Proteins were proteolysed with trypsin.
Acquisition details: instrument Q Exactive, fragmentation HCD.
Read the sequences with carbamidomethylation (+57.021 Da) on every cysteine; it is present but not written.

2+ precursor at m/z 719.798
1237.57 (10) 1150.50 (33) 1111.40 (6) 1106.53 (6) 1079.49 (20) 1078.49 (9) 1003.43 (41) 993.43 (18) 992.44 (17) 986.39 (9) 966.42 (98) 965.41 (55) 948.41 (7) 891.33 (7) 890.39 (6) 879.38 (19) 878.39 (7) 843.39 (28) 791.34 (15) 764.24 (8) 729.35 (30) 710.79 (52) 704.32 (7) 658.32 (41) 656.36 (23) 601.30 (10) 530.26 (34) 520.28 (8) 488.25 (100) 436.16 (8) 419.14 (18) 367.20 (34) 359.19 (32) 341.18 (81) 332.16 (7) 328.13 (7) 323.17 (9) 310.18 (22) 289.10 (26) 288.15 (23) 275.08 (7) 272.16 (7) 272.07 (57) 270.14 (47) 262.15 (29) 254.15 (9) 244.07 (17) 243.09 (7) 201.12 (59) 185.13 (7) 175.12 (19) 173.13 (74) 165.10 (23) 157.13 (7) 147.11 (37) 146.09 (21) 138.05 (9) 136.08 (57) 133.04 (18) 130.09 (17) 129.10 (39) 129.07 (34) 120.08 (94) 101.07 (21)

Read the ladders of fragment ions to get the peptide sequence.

The 2+ precursor ion, m/z 719.798, has neutral mass 1437.581 Da.

The y series is read from the C-terminus and starts from water plus a proton (19.018):
y1 147.11: +128.09 = K
y2 310.18: +163.07 = Y
y3 367.20: +57.02 = G
y4 530.26: +163.06 = Y
y5 601.30: +71.04 = A
y6 658.32: +57.02 = G
y7 729.35: +71.03 = A
y8 843.39: +114.04 = N
y9 1003.43: +160.04 = C(+57.02)
y10 1150.50: +147.07 = F
Step from the final y ion to the whole peptide (MH+): 288.09 = a gap that fits C(+57.02) + Q (order open)

b series from the N-terminal end, starting value H+ (1.007):
b2 289.10: +288.09 = a gap that fits C(+57.02) + Q (order open)
b3 436.16: +147.06 = F

The steps fix <gap 288.09>FCNAGAYGYK, where a mass stands for residues that they leave open.

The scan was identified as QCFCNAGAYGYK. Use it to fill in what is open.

288.09 Da is QC[+57.0215], whose residues add up to 288.089.
The peptide's calculated mass is 1437.581 Da.

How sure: firm
Fragment assignments: 101.07 = a1+, 120.08 = imm(F), 129.07 = int. AG, 129.10 = y1-H2O+, 130.09 = y1-NH3+, 133.04 = imm(C(cam)), 136.08 = imm(Y), 147.11 = y1+, 272.07 = b2-NH3+, 275.08 = int. CN, 289.10 = b2+, 310.18 = y2+, 367.20 = y3+, 419.14 = b3-NH3+, 436.16 = b3+, 530.26 = y4+, 601.30 = y5+, 658.32 = y6+, 710.79 = precursor-H2O++, 729.35 = y7+, 764.24 = b6-NH3+, 843.39 = y8+, 891.33 = b8-H2O+, 986.39 = y9-NH3+, 1003.43 = y9+, 1111.40 = b10-H2O+, 1150.50 = y10+
Further peaks fit a co-eluting peptide: SLSAISSSTDPESR (2+, m/z 718.85): 175.12 = y1+, 201.12 = b2+, 262.15 = y2+, 288.15 = b3+, 359.19 = b4+, 488.25 = y4+, 704.32 = y6+, 878.39 = y8+, 965.41 = y9+, 1078.49 = y10+